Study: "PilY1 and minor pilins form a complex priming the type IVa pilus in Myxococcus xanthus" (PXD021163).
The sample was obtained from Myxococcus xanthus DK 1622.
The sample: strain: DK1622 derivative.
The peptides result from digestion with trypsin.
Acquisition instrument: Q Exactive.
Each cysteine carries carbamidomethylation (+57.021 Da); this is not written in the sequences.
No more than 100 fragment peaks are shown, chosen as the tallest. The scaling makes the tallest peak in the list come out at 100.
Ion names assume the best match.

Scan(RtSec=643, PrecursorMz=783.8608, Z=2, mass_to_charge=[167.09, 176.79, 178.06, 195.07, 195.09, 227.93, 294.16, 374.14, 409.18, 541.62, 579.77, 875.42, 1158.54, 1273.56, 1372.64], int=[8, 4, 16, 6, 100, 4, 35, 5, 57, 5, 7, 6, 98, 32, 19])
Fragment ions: 875.42: y8; 1158.54: y11 +PGE; 579.77: y11(2+); 1273.56: y12 +D; 1372.64: y13 +V; 195.09: b2 +GH; 294.16: b3 +V; 409.18: b4 +D; 167.09: a2
Assignment: GHVDPGESPEQTASR
Confidence: probable
Alternatives: none in contention
Modifications: none
Calculated monoisotopic mass: 1565.7070 Da
Error: +0.0 ppm
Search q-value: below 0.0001
Taxon: Myxococcus xanthus
Order not shown by the fragments: G1-H2, P5-E7, S8-R15